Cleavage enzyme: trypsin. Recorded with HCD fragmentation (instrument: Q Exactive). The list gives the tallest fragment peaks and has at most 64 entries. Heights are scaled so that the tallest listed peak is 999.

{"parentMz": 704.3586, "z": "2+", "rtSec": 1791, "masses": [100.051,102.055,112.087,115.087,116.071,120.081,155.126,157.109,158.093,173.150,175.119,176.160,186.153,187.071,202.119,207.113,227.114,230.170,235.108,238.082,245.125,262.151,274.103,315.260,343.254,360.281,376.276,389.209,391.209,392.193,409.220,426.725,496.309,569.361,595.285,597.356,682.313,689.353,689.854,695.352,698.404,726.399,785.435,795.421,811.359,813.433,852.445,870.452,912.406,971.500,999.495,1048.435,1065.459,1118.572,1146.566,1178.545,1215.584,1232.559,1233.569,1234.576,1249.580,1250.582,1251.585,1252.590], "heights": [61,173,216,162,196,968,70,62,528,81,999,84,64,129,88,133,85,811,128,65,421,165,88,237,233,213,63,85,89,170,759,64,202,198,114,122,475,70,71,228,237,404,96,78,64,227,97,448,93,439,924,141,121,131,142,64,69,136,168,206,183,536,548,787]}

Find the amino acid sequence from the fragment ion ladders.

A neutral mass of 1406.703 Da follows from the precursor at m/z 704.3586 with charge 2+.

y ions: C-terminus first, starting mass water plus a proton (19.018):
y1 175.119: +156.101 = R
y2 262.151: +87.032 = S
y3 409.220: +147.069 = F
y 595.285: +186.065 = a gap, perhaps W, or A + D, or E + G
y 682.313: +87.028 = S
y 811.359: +129.046 = E
y 912.406: +101.047 = T
y 1065.459: +153.053 = H(+15.99)
Mass difference, last y ion to MH+: 342.25 = L/I with the terminal +229.16

b series, read from the N-terminus, beginning at a proton (1.007):
b1 343.254: +342.247 = L/I with the terminal +229.16
b2 496.309: +153.055 = H(+15.99)
b3 597.356: +101.047 = T
b4 726.399: +129.043 = E
b5 813.433: +87.034 = S
b6 870.452: +57.019 = G
b7 999.495: +129.043 = E
b8 1146.566: +147.071 = F
Subtract the last b ion from the whole peptide (MH+, less water): 243.13 = a gap, perhaps R + S

Peptide matched to the spectrum: [TMT6plex]-LH[Oxidation]TESGEFSR, computed mass 1406.699 Da. The mass differences alone cannot distinguish L from I.

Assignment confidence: 0.90
Annotation:
- 175.12: y1
- 262.15: y2
- 409.22: y3
- 595.29: y5
- 682.31: y6
- 811.36: y7
- 912.41: y8
- 1065.46: y9
- 343.25: b1
- 496.31: b2
- 597.36: b3
- 726.40: b4
- 813.43: b5
- 870.45: b6
- 999.50: b7
- 1146.57: b8
- 157.11: y1-18
- 158.09: y1-17
- 245.13: y2-17
- 391.21: y3-18
- 392.19: y3-17
- 1048.44: y9-17
- 795.42: b5-18
- 852.45: b6-18
- 426.73: b6-18^2+
- 1215.58: b9-18
- 315.26: a1
- 569.36: a3
- 698.40: a4
- 785.44: a5
- 971.50: a7
- 1118.57: a8
- 695.35: parent-18^2+
- 187.07: int GE
- 207.11: int FS-28
- 235.11: int FS
- 274.10: int ESG
- 102.06: imm(E)
- 112.09: imm(R-17)
- 120.08: imm(F)
- 230.17: whole tag